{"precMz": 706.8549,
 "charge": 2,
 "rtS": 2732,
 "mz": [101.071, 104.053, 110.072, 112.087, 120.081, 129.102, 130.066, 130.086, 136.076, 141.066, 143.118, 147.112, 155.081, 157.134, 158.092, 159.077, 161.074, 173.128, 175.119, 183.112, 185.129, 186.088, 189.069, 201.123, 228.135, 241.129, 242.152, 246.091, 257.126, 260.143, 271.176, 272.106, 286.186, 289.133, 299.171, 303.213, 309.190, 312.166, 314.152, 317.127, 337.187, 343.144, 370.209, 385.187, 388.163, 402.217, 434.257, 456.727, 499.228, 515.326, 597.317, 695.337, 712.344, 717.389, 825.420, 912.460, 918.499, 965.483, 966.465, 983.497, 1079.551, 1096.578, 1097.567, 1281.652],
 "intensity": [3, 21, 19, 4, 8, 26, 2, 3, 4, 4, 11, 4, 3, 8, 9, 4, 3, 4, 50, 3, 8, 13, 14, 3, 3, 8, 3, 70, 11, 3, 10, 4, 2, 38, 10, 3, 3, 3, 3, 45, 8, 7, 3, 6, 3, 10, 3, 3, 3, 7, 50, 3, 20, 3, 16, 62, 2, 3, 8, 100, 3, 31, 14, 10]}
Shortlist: {"MGGAIASIDYMKR": "secure, 99%"}
Modified residues: none; Theoretical neutral mass: 1411.6952 Da; Precursor mass error: +0.0 ppm; Bond coverage: 12 of 12; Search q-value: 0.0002; Precursor neutral mass: 1411.695 Da; Residues the ladder does not order: none
Peak assignments:
mz,ion
175.119,y1 +R
303.213,y2 +K
434.257,y3 +M
597.317,y4 +Y
712.344,y5 +D
825.420,y6 +I
912.460,y7 +S
983.497,y8 +A
1096.578,y9 +I
1281.652,y12 +GGA
189.069,b2 +MG
246.091,b3 +G
317.127,b4 +A
158.092,y1-NH3
286.186,y2-NH3
965.483,y8-H2O
966.465,y8-NH3
1079.551,y9-NH3
161.074,a2
289.133,a4
141.066,internal-AS-H2O
157.134,internal-AI-CO
159.077,internal-AS
173.128,internal-SI-CO
183.112,internal-SI-H2O
185.129,internal-AI
186.088,internal-GGA
201.123,internal-SI
242.152,internal-GAI
260.143,internal-MK
299.171,internal-GGAI
104.053,imm. M
112.087,imm. R-NH3
136.076,imm. Y

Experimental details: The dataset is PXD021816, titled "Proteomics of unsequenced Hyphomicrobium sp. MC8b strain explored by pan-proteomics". Sample from Hyphomicrobium sp. MC8b. Conditions of this sample: strain: MC8b; material: cells; medium: mineral minimal medium; time: exponential phase; genome: PRJEB40967. Digestion was done with trypsin. Run on Q Exactive HF.